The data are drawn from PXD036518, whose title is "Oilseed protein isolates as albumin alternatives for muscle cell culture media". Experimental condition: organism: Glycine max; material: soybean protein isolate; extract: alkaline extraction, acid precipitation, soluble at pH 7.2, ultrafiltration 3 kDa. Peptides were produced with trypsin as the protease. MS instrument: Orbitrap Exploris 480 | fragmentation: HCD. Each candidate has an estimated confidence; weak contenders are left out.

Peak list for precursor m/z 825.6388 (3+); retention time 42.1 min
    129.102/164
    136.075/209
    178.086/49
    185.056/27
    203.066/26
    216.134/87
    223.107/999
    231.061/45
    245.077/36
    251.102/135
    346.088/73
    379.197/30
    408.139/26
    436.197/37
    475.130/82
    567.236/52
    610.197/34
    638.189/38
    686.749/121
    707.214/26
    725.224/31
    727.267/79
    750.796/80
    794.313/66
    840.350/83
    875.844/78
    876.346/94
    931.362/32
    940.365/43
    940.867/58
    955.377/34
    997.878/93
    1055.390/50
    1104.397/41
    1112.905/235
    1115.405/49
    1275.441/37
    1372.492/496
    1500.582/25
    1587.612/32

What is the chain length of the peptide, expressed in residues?
The peptide is 19 residues long.

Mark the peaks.
y3 = 436.197, y4 = 567.236, y5 = 727.267, y6 = 840.350, y7 = 955.377, y8 = 1115.405, y9 = 1275.441, y10 = 1372.492, y10^2 = 686.749, y11 = 1500.582, y11^2 = 750.796, y12 = 1587.612, y12^2 = 794.313, y13^2 = 875.844, y14^2 = 940.365, y15^2 = 997.878, y16^2 = 1055.390, y17^2 = 1112.905, b2 = 251.102, b6 = 725.224, y14-18^2 = 931.362, y17-17^2 = 1104.397, b6-18 = 707.214, a2 = 223.107, int DD-28 = 203.066, int SK = 216.134, int DD = 231.061, int DE = 245.077, int DDD = 346.088, int YSK = 379.197, int DEY = 408.139, int DDDE = 475.130, imm(Y) = 136.075, y13^2 iso1 = 876.346, y14^2 iso1 = 940.867

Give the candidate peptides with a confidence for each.
SYDDDEYSKPC(+57.02)C(+57.02)DLC(+57.02)MC(+57.02)TR (confident)

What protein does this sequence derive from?
Bowman-Birk type proteinase inhibitor D-II (P01064, Glycine max), residues 14 to 32; it is shared, with other genes numbering 2.